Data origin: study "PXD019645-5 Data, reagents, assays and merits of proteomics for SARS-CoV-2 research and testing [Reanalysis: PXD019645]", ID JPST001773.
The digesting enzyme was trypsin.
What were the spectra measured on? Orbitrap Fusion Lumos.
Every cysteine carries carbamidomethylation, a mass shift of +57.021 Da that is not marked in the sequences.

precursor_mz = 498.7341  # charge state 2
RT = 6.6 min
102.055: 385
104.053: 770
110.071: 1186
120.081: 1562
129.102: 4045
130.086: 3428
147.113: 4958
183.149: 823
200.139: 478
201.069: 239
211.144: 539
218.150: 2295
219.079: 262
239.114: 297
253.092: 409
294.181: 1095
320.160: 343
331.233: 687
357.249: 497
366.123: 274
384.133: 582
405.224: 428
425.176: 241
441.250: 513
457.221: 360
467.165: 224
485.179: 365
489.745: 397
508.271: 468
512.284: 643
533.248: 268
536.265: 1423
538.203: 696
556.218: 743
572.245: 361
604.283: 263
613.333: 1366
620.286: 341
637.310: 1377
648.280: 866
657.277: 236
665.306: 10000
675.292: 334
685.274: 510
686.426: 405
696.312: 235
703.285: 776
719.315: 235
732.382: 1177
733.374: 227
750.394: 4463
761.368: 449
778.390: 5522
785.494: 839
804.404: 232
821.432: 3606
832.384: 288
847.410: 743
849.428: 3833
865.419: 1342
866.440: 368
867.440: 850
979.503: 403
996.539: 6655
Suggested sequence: MDHTAFFK - 99%
Modifications: none | Molecular formula: C46H65N11O12S | Calculated monoisotopic mass: 995.4535 Da | Precursor error: +0.2 ppm | Share of listed intensity explained: 41% | Bond coverage: 7 of 7 | Order not shown by the fragments: none
Fragment annotation: {"104.05": "imm(M)", "110.07": "imm(H)", "120.08": "imm(F)", "129.10": "y1-H2O+", "130.09": "y1-NH3+", "147.11": "y1+", "219.08": "a2+", "294.18": "y2+", "320.16": "int TAF", "366.12": "b3-H2O+", "384.13": "b3+", "425.18": "int DHTA", "441.25": "y3+", "457.22": "int HTAF", "467.17": "b4-H2O+", "485.18": "b4+", "512.28": "y4+", "538.20": "b5-H2O+", "556.22": "b5+", "613.33": "y5+", "675.29": "a6+", "685.27": "b6-H2O+", "703.29": "b6+", "732.38": "y6-H2O+", "750.39": "y6+", "847.41": "y7-H2O+", "865.42": "y7+"}